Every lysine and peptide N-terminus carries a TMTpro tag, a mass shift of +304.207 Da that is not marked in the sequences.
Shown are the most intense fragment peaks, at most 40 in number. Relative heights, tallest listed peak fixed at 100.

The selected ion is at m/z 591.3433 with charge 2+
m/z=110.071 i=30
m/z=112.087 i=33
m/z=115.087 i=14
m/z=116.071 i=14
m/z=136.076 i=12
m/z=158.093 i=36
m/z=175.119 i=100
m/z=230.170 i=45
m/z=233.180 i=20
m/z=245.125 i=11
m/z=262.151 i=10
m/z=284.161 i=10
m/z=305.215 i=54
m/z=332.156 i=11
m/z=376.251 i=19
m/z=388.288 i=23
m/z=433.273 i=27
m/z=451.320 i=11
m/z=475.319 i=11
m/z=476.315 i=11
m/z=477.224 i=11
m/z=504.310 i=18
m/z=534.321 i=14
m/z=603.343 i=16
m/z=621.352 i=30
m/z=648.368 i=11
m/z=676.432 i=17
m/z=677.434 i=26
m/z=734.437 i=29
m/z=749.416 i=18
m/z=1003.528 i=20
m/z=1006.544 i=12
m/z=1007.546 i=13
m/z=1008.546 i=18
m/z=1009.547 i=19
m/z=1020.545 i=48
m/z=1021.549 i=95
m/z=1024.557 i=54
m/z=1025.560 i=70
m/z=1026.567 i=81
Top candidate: QTSLVSSR 0.95
Theoretical neutral mass: 1180.6736 Da
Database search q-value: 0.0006
Measured neutral mass: 1180.672 Da
Order not shown by the fragments: V5-S6
Peaks accounted for: [(175.119, "y1+"), (262.151, "y2+"), (648.368, "y6+"), (749.416, "y7+"), (433.273, "b1+"), (534.321, "b2+"), (621.352, "b3+"), (734.437, "b4+"), (158.093, "y1-NH3+"), (245.125, "y2-NH3+"), (332.156, "y3-NH3+"), (603.343, "b3-H2O+"), (112.087, "Imm-R-NH3"), (305.215, "intact tag")]

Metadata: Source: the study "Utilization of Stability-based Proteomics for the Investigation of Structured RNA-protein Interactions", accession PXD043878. This sample is of Homo sapiens origin. The protein sample was treated with trypsin for digestion. For these measurements the instrument was Orbitrap Exploris 480 and fragmentation was done by HCD.